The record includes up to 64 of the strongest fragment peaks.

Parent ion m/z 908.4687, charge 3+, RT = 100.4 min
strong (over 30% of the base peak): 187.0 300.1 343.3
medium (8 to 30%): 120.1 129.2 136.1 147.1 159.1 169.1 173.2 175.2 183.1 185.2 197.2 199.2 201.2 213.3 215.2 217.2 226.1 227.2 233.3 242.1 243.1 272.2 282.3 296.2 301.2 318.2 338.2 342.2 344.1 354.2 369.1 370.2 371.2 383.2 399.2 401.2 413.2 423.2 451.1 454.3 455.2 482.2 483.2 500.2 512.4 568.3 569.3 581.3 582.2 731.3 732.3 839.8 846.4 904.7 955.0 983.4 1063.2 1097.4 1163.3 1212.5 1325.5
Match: GELVTVSETLQQILDNHNYPQ(deam)PVK
Estimated probability: 0.60
Other contenders: GELVTVSETLQQILDNHN(deam)YPQPVK (confidence 0.35)
Observed mass: 2722.384 Da
Ions assigned (top candidate): 136.1 -> immonium Y | 147.1 -> y1+ | 159.1 -> a2+ | 169.1 -> b2-H2O+ | 187.0 -> b2+ | 272.2 -> a3+ | 300.1 -> b3+ | 343.3 -> y3+ | 371.2 -> a4+ | 399.2 -> b4+ | 482.2 -> b5-H2O+ | 500.2 -> b5+ | 569.3 -> y5+ | 732.3 -> y6+ | 846.4 -> y7+ | 904.7 -> y15++ | 955.0 -> y16++ | 983.4 -> y8+ | 1063.2 -> y18++ | 1097.4 -> y9+ | 1163.3 -> y20++ | 1212.5 -> y10+ | 1325.5 -> y11+

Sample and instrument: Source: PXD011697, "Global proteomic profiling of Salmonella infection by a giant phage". The sample comes from Salmonella phage SPN3US. Sample conditions: material: cells; medium: M9CA medium with glucose. The proteins were cleaved with trypsin. Instrument of acquisition: Orbitrap Fusion Lumos. Fragments were measured at unit resolution, so match them within 0.5 m/z.